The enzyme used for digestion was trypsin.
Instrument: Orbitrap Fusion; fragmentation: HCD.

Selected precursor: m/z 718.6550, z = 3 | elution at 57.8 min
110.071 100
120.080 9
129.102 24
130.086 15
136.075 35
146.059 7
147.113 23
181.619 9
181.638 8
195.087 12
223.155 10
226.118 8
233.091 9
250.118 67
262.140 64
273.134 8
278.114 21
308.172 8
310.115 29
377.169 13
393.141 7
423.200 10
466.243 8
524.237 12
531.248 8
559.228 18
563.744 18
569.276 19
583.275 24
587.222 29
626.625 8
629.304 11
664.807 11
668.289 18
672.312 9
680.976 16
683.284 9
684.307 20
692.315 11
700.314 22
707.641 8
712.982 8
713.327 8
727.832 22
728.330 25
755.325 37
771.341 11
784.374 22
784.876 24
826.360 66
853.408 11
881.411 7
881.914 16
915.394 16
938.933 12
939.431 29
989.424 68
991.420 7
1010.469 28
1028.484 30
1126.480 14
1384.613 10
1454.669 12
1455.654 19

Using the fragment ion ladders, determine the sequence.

Since the precursor at m/z 718.6550 has charge 3+, its neutral mass is 2152.943 Da.

y ions in order from the C-terminus, measured from water plus a proton (19.018):
y1 147.113: +128.095 = K
y2 262.140: +115.027 = D
y3 377.169: +115.029 = D
y4 524.237: +147.068 = F
y6 668.289: +144.052 = a gap, perhaps G + S
y7 755.325: +87.036 = S
y8 826.360: +71.035 = A
y9 989.424: +163.064 = Y
y10 1126.480: +137.056 = H
y? 1454.669: +328.189 = a gap (residues unknown)
From the last y ion to the whole peptide (MH+): 699.28 = a gap (residues unknown)

b series | from N-terminus | start H+ (1.007):
b2 278.114: +277.107 = a gap, perhaps N + Y
b3 393.141: +115.027 = D
b5 587.222: +194.081 = a gap, perhaps G + H
b6 700.314: +113.092 = L/I
b7 771.341: +71.027 = A
b9 915.394: +144.053 = a gap, perhaps G + S
b10 1028.484: +113.090 = L/I

Partial sequence: <277.107>D<194.081>LA<144.053>LHYAS<144.052>FDDK. L = Leu or Ile.

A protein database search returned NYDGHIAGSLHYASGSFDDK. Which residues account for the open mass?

Gap 277.107 -> NY (277.106)
Gap 194.081 -> GH (194.080)
Gap 144.053 -> GS (144.053)
Gap 144.052 -> GS (144.053)
The whole peptide comes to 2152.945 Da, against 2152.943 measured.

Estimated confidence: firm
Fragment assignments: imm(H) 110.071, y(9) 989.424, a(2) 250.118, y(8) 826.360, y(2) 262.140, y(7) 755.325, imm(Y) 136.075, b(10) 1028.484, b(5) 587.222, int. DGH 310.115, b(10)-H2O 1010.469, y(14)++ 13C 728.330, b(11)++ 583.275, y(1)-H2O 129.102, y(15)++ 13C 784.876, y(1) 147.113, b(6) 700.314, y(15)++ 784.374, y(14)++ 727.832, b(2) 278.114, y(6) 668.289, a(5) 559.228, y(10)++ 563.744, b(9) 915.394, y(1)-NH3 130.086, y(10) 1126.480, y(3) 377.169, y(14) 1454.669, int. GH 195.087, y(18)++ 938.933, y(4) 524.237, y(13)++ 692.315, b(12)++ 664.807, b(7) 771.341, int. DGHI 423.200, imm(F) 120.080, b(6)-NH3 683.284, a(6) 672.312, p-NH3+++ 712.982, int. GHI 308.172, y(17)++ 881.411, b(3) 393.141